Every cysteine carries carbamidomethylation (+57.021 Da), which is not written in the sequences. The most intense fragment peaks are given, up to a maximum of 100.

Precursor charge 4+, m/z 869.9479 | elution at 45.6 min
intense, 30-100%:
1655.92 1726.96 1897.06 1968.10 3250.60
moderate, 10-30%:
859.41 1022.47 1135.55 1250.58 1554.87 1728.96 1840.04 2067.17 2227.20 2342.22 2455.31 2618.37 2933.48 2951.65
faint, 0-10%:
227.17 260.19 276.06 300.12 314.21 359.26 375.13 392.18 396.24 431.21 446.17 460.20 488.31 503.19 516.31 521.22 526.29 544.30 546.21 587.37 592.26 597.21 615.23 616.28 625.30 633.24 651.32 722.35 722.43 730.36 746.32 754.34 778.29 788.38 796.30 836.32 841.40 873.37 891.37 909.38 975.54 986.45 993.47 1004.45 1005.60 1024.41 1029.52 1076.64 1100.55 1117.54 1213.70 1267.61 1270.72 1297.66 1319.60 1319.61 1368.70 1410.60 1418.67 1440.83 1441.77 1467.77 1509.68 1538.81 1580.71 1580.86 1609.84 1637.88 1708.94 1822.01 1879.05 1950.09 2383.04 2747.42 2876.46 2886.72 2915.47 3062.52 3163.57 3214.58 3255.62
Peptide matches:
1. LISTEGEEYLDCVAGIATNGLGHAHPALVEVLK	0.99
Modifications: only the fixed ones
Molecular formula: C153H246N40O50S
Theoretical neutral mass: 3475.7657 Da
Precursor error: -0.9 ppm
Matched intensity: 78%
Bond coverage: 26 of 32
Source protein: Acetylornithine aminotransferase 2 (argD2, Q9A652)
Neutral mass: 3475.762 Da
Order taken from the database: G20-L21, H25-L28, L32-K33
Peak identities: 227.17: b2 | 260.19: y2 | 276.06: int. DC | 314.21: b3 | 359.26: y3 | 375.13: int. DCV | 392.18: int. YLD | 431.21: int. ISTE | 446.17: int. DCVA | 488.31: y4 | 521.22: int. EYLD | 526.29: b5-H2O | 544.30: b5 | 587.37: y5 | 730.36: b7 | 841.40: b8-H2O | 859.41: b8 | 975.54: y20-H2O 2+ | 1004.45: b9-H2O | 1005.60: y9 | 1022.47: b9 | 1076.64: y10 | 1117.54: b10-H2O | 1135.55: b10 | 1213.70: y11 | 1250.58: b11 | 1270.72: y12 | 1410.60: b12 | 1440.83: y14 | 1509.68: b13 | 1554.87: y15 | 1580.71: b14 | 1655.92: y16 | 1708.94: y17-H2O | 1726.96: y17 | 1840.04: y18 | 1879.05: y19-H2O | 1897.06: y19 | 1950.09: y20-H2O | 1968.10: y20 | 2067.17: y21 | 2227.20: y22 | 2342.22: y23 | 2455.31: y24 | 2618.37: y25 | 2747.42: y26 | 2876.46: y27 | 2915.47: y28-H2O | 2933.48: y28 | 3062.52: y29 | 3163.57: y30 | 3250.60: y31

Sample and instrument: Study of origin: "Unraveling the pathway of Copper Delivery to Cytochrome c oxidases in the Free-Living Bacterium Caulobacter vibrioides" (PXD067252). The sample comes from Caulobacter vibrioides NA1000. Recorded for this sample: strain: NA1000; material: whole cells. The digestion used trypsin. Source instrument: timsTOF Pro.